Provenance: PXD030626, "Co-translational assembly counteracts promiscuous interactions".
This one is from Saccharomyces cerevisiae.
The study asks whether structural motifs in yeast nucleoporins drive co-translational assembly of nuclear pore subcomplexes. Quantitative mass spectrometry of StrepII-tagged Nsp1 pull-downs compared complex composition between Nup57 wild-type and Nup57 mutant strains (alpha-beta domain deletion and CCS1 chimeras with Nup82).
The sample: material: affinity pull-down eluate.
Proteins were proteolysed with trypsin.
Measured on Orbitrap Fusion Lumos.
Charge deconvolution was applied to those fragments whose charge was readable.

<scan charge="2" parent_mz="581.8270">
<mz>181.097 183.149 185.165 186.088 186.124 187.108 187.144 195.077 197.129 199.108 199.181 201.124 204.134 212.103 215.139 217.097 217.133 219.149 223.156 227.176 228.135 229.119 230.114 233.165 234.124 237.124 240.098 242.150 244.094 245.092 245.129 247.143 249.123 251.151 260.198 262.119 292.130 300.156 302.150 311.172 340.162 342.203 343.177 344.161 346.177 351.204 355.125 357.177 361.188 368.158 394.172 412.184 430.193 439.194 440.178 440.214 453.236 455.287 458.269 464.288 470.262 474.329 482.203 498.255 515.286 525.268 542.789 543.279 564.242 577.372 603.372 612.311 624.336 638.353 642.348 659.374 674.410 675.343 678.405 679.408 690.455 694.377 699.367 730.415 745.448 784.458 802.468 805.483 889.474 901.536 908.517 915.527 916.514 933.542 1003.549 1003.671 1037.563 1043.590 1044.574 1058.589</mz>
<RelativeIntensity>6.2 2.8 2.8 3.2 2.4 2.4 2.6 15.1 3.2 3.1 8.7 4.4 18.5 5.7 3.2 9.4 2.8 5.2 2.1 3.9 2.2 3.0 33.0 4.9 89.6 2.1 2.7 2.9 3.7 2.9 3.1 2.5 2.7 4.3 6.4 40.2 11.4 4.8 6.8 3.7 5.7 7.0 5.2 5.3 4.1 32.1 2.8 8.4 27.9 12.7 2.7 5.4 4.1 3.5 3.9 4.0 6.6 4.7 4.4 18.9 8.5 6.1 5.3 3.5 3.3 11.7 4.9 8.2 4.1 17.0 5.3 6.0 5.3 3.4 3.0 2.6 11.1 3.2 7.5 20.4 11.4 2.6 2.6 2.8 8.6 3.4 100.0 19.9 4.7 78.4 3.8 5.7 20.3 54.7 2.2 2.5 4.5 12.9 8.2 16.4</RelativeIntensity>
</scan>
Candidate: NFVGAAETIIK (0.99)
Formula: C53H87N13O16 | Theoretical neutral mass: 1161.6394 Da | Error: +0.1 ppm | Explained intensity: 39% | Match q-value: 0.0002 | Measured neutral mass: 1161.639 Da | Stretches of unproven order: N1-F2, T8-I9, I10-K11
Matched peaks: {"228.14": "internal-VGA", "234.12": "a2", "245.09": "b2-NH3", "260.20": "y2", "262.12": "b2", "343.18": "b3-H2O", "344.16": "b3-NH3", "361.19": "b3", "474.33": "y4", "603.37": "y5", "674.41": "y6", "745.45": "y7", "784.46": "y8-H2O", "802.47": "y8", "901.54": "y9"}
Likely co-fragmented peptide: TQQDILLFGK (2+), giving y2 204.13, b2 230.11, y3 351.20, y4 464.29, y5 577.37, y6 690.46, b6 699.37, y7 805.48, y8 933.54